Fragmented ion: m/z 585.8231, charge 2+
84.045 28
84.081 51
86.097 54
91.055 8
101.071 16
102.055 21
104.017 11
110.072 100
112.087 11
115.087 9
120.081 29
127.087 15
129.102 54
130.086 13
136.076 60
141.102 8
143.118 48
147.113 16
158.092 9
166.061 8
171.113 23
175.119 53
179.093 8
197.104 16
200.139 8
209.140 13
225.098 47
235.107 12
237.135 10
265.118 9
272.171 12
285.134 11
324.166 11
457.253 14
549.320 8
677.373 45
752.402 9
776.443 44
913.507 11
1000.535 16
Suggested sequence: AVSHVQQVFR [confident]
Mods: none; Molecular formula: C52H83N17O14; Theoretical neutral mass: 1169.6305 Da; Error: +0.9 ppm; Matched intensity: 58%; Bond coverage: 6 of 9; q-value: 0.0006; Neutral mass: 1169.632 Da; Peptide ends: one end was not made by the enzyme; Order taken from the database: A1-V2, Q7-F9
Assigned peaks: 84.05: Q-NH3 immonium | 101.07: Q immonium | 110.07: H immonium | 112.09: R-NH3 immonium | 120.08: F immonium | 143.12: a2 | 158.09: y1-NH3 | 171.11: b2 | 175.12: y1 | 197.10: internal-SH-CO | 209.14: internal-HV-CO | 225.10: internal-SH | 237.14: internal-HV | 324.17: internal-VSH | 457.25: y7^2 | 549.32: y4 | 677.37: y5 | 776.44: y6 | 913.51: y7 | 1000.54: y8

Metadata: Protein digestion was performed with trypsin. These are HCD spectra.